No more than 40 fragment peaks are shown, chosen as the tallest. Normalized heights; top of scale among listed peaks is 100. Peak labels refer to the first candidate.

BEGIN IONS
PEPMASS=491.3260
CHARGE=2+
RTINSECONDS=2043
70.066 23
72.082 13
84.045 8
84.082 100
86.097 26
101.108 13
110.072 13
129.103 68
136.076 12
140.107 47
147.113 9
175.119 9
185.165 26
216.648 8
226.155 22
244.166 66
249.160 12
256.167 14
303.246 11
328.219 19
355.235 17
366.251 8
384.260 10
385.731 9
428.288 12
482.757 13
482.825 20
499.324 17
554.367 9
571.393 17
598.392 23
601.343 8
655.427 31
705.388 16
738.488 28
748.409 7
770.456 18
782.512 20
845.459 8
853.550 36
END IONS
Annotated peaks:
imm P: 70.066
imm V: 72.082
imm K-NH3: 84.082
a1: 101.108
y1-H2O: 129.103
y1: 147.113
y2-H2O: 226.155
y2: 244.166
internal-AK(prop)V: 355.235
b3-H2O: 366.251
b3: 384.260
y3: 428.288
y4: 499.324
b5: 554.367
y5: 598.392
b6: 738.488
y6: 782.512
y7: 853.550
Sequences that fit:
* KAK(prop)VAK(prop)PK, 90%
Modified residues: propionylation on K3 and propionylation on K6
Molecular formula: C46H84N12O11
Monoisotopic mass: 980.6383 Da
Precursor mass error: -0.8 ppm
Share of listed intensity explained: 58%
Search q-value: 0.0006

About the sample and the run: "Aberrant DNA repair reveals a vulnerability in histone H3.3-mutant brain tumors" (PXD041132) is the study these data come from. Derived from Homo sapiens. The study asks how pediatric glioma histone H3.3 mutations (K27M, G34R, G34V) affect histone modifications alongside aberrant DNA repair. U2OS cells expressing SNAP-tagged wild-type or mutant H3.3 were extracted, and histone bands were profiled for post-translational modifications by label-free LC-MS/MS, with solvent blanks included. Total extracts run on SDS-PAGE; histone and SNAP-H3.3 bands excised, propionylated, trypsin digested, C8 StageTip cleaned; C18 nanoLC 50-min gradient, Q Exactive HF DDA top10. The digestion used trypsin. Instrument: Q Exactive HF, HCD.